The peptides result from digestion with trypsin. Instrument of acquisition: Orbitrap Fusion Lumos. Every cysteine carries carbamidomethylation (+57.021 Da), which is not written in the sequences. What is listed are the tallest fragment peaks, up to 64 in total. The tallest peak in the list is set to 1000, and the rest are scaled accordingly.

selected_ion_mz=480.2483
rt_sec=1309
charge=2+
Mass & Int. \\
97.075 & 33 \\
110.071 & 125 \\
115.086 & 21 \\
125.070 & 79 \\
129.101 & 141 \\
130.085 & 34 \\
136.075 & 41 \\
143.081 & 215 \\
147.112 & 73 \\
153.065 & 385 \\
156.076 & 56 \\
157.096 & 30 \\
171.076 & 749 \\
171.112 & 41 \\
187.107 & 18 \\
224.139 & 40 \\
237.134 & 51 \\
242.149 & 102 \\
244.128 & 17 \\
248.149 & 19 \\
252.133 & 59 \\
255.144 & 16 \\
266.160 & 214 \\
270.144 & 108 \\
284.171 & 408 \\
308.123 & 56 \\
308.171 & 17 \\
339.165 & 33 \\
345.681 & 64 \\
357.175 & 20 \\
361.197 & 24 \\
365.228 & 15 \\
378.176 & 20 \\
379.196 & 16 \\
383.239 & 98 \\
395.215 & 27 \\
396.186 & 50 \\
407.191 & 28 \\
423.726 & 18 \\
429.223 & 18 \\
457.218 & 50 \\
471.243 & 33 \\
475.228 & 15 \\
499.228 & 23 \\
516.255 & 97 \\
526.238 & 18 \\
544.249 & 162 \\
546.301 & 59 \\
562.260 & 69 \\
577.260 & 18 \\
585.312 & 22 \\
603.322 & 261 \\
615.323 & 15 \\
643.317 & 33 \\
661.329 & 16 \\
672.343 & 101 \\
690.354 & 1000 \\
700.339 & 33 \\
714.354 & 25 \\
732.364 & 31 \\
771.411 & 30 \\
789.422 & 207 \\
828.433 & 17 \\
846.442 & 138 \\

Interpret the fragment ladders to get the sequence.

The precursor ion at m/z 480.2483 carries charge 2+, so its neutral mass is 958.482 Da.

From a start of water plus a proton (19.018), the y ions read from the C-terminal end:
y1 147.112: +128.094 = K
y2 284.171: +137.059 = H
y3 383.239: +99.068 = V
y4 546.301: +163.062 = Y
y5 603.322: +57.021 = G
y6 690.354: +87.032 = S
y7 789.422: +99.068 = V
y8 846.442: +57.020 = G
Gap from the last y ion to MH+: 113.05 = A with the terminal +42.01

b series, N-terminal end first, starting from the mass of a proton (1.007):
b? 171.076: +170.069 = a gap, not read here
b? 270.144: +99.068 = V
b? 357.175: +87.031 = S
b? 577.260: +220.085 = a gap that may be G + Y (this step gives no order)
From: last b ion; to: whole peptide (MH+ - H2O); difference: 364.22 = a gap, not read here

(ac)-AGVSGYVHK is the matched peptide, and its calculated mass is 958.487 Da.

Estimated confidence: strong
Ions assigned:
- 110.071: imm. H
- 129.101: y1-H2O
- 130.085: y1-NH3
- 136.075: imm. Y
- 143.081: a2
- 147.112: y1
- 153.065: b2-H2O
- 157.096: internal-GV
- 171.076: b2
- 187.107: internal-VS
- 237.134: internal-VH
- 242.149: a3
- 244.128: internal-GVS
- 252.133: b3-H2O
- 266.160: y2-H2O
- 270.144: b3
- 284.171: y2
- 308.123: internal-SGY
- 339.165: b4-H2O
- 345.681: y6^2
- 357.175: b4
- 365.228: y3-H2O
- 383.239: y3
- 395.215: y7^2
- 396.186: b5-H2O
- 407.191: internal-VSGY
- 423.726: y8^2
- 457.218: internal-GYVH
- 471.243: p-H2O^2
- 546.301: y4
- 577.260: b6
- 603.322: y5
- 672.343: y6-H2O
- 690.354: y6
- 771.411: y7-H2O
- 789.422: y7
- 828.433: y8-H2O
- 846.442: y8